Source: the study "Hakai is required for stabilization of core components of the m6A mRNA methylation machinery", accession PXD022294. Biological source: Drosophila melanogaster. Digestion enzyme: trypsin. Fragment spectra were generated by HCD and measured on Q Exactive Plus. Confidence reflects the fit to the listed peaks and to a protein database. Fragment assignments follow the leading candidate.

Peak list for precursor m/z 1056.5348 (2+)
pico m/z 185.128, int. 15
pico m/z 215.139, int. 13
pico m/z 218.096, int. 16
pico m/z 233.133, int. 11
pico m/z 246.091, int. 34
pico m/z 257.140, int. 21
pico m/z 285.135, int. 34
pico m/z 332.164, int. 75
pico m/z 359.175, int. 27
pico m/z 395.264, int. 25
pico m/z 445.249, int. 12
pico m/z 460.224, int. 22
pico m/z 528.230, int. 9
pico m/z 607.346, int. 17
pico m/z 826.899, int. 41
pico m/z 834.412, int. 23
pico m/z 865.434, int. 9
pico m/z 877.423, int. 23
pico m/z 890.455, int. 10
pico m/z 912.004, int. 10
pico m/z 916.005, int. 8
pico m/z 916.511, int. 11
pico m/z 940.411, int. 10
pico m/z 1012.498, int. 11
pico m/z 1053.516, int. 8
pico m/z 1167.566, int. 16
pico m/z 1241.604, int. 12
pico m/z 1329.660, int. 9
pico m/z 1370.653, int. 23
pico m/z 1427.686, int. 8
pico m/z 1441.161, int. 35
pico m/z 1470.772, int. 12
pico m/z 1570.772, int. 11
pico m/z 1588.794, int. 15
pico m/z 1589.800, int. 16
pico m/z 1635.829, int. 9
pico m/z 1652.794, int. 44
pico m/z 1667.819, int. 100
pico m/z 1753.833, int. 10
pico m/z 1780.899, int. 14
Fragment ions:
395.264: y3 +PLR[+10.0083]
607.346: y5 +PD
865.434: y7 +EE
1012.498: y8 +F
1241.604: y10 +TQ
1370.653: y11 +E
1570.772: y13 +SI
1667.819: y14 +P
834.412: y14++
1780.899: y15 +L
185.128: b2 +AL
332.164: b3 +M[+15.9949]
445.249: b4 +L
Top hit: ALM[+15.9949]LPSIETQFEEPDPLR[+10.0083]
Probability: 99%
Chemical formula: C87[13C]6H148N18[15N]4O31S; Calculated mass: 2111.0484 Da; Mass error: +3.1 ppm; Intensity explained: 42%; Backbone bonds with an ion: 10 of 17; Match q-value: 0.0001; Residues the ladder does not order: A1-L2, S6-I7, T9-Q10, P14-D15, P16-R18